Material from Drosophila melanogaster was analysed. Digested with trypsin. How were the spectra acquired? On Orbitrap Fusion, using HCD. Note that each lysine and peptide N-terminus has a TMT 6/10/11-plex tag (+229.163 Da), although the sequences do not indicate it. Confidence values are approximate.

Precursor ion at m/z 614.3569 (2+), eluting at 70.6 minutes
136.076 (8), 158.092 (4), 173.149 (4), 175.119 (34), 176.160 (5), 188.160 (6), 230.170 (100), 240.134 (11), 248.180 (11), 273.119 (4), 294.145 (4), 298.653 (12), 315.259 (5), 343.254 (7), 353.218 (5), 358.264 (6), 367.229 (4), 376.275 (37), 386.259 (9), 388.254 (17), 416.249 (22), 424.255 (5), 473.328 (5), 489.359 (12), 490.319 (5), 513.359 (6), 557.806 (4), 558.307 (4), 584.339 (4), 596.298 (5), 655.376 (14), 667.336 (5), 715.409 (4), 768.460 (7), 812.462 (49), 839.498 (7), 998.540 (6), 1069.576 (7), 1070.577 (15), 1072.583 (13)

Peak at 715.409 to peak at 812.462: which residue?
They sit 97.053 apart, and that matches proline (P) (residue mass 97.053).

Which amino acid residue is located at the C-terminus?
Arginine, written R.

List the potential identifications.
* WPAAIAVDR [very high]

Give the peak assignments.
158.092 -> y1-NH3 | 175.119 -> y1 | 230.170 -> cleaved tag | 240.134 -> internal PAA | 273.119 -> y2-NH3 | 353.218 -> internal PAAI | 388.254 -> a1 | 416.249 -> b1 | 424.255 -> internal PAAIA | 584.339 -> b3 | 655.376 -> b4 | 715.409 -> y7 | 768.460 -> b5 | 812.462 -> y8 | 839.498 -> b6